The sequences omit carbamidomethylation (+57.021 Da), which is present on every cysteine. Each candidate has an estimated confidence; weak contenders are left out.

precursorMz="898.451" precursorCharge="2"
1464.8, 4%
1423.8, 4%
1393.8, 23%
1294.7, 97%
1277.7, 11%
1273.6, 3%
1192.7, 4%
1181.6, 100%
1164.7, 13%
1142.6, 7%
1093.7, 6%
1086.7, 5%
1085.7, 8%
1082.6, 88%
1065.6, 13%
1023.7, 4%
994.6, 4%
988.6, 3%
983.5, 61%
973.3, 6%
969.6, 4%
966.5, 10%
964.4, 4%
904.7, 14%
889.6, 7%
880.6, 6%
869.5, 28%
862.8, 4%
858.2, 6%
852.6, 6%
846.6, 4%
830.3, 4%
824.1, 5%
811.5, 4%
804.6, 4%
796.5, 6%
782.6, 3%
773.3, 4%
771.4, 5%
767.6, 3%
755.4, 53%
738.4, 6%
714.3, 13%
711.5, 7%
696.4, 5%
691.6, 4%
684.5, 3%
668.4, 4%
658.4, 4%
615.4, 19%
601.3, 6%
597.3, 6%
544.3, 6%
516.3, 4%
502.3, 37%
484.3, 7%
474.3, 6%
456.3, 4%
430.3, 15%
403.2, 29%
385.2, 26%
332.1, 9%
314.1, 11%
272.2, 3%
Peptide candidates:
1) DDTAVIVVNNPNNPTGR, 99%
Chemical formula: C74H122N24O28
Calculated mass: 1794.8860 Da
Share of listed intensity explained: 81%
Bond coverage: 11 of 16
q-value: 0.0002
Order not fixed by the main ion series: D1-T3, P14-R17
Fragment ions:
1464.8, 4% <y14>
1423.8, 4% <unknown>
1393.8, 23% <y13>
1294.7, 97% <y12>
1277.7, 11% <y12-NH3>
1273.6, 3% <unknown>
1192.7, 4% <unknown>
1181.6, 100% <y11>
1164.7, 13% <y11-NH3>
1142.6, 7% <unknown>
1093.7, 6% <unknown>
1086.7, 5% <unknown>
1085.7, 8% <unknown>
1082.6, 88% <y10>
1065.6, 13% <y10-NH3>
1023.7, 4% <b10-H2O>
994.6, 4% <unknown>
988.6, 3% <unknown>
983.5, 61% <y9>
973.3, 6% <unknown>
969.6, 4% <unknown>
966.5, 10% <y9-NH3>
964.4, 4% <unknown>
904.7, 14% <unknown>
889.6, 7% <prec-H2O++>
880.6, 6% <unknown>
869.5, 28% <y8>
862.8, 4% <unknown>
858.2, 6% <unknown>
852.6, 6% <unknown>
846.6, 4% <unknown>
830.3, 4% <unknown>
824.1, 5% <unknown>
811.5, 4% <unknown>
804.6, 4% <unknown>
796.5, 6% <unknown>
782.6, 3% <unknown>
773.3, 4% <unknown>
771.4, 5% <unknown>
767.6, 3% <unknown>
755.4, 53% <y7>
738.4, 6% <y7-NH3>
714.3, 13% <b7>
711.5, 7% <unknown>
696.4, 5% <b7-H2O>
691.6, 4% <unknown>
684.5, 3% <unknown>
668.4, 4% <unknown>
658.4, 4% <y6>
615.4, 19% <b6>
601.3, 6% <unknown>
597.3, 6% <b6-H2O>
544.3, 6% <y5>
516.3, 4% <unknown>
502.3, 37% <b5>
484.3, 7% <b5-H2O>
474.3, 6% <a5>
456.3, 4% <unknown>
430.3, 15% <y4>
403.2, 29% <b4>
385.2, 26% <b4-H2O>
332.1, 9% <b3>
314.1, 11% <b3-H2O>
272.2, 3% <unknown>

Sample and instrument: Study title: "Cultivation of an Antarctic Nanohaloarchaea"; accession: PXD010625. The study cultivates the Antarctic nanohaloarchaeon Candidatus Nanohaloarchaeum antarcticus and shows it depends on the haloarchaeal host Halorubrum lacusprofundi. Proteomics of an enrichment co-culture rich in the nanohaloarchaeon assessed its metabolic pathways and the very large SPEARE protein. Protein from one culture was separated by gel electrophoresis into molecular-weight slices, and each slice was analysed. Sample conditions: run type: fraction series; organism: Candidatus Nanohaloarchaeum antarcticus with Halorubrum lacusprofundi (enrichment co-culture); material: cells (whole cell protein extract); extract: SDS-PAGE gel slice, in-gel trypsin digest; fraction: gel slice below 52 kDa. The protease here was trypsin. Measurements were performed with Orbitrap Fusion Lumos as the instrument. Fragment tolerance: 0.5 m/z.